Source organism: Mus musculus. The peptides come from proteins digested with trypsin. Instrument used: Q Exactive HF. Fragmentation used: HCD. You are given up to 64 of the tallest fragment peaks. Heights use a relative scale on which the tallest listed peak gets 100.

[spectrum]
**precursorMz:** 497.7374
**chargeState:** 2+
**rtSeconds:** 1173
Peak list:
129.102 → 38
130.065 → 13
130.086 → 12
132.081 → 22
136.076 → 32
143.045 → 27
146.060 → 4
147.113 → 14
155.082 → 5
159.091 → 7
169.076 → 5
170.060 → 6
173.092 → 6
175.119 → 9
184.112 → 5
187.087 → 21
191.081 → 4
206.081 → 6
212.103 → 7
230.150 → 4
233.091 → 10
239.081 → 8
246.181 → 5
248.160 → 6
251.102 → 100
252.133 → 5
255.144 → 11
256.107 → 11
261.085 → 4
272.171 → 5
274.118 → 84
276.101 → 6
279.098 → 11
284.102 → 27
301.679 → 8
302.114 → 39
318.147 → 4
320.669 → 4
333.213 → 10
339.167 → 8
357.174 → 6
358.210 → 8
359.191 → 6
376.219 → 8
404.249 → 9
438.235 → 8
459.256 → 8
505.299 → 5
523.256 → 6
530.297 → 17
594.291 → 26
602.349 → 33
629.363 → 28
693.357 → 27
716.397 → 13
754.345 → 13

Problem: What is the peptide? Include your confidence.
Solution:
  DWVAM[Oxidation]QTK, probability 99%

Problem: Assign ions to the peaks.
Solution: 147.11: y1, 248.16: y2, 376.22: y3, 523.26: y4, 594.29: y5, 693.36: y6, 302.11: b2, 129.10: y1-H2O, 130.09: y1-NH3, 230.15: y2-H2O, 358.21: y3-H2O, 359.19: y3-NH3, 459.26: y4-CH4SO, 530.30: y5-CH4SO, 629.36: y6-CH4SO, 284.10: b2-H2O, 274.12: a2, 318.15: internal-VAM[Oxidation], 159.09: W immonium
Probably co-isolated: DYNPTASVK (2+), giving 246.18: y2, 279.10: b2, 333.21: y3, 404.25: y4, 505.30: y5, 602.35: y6, 716.40: y7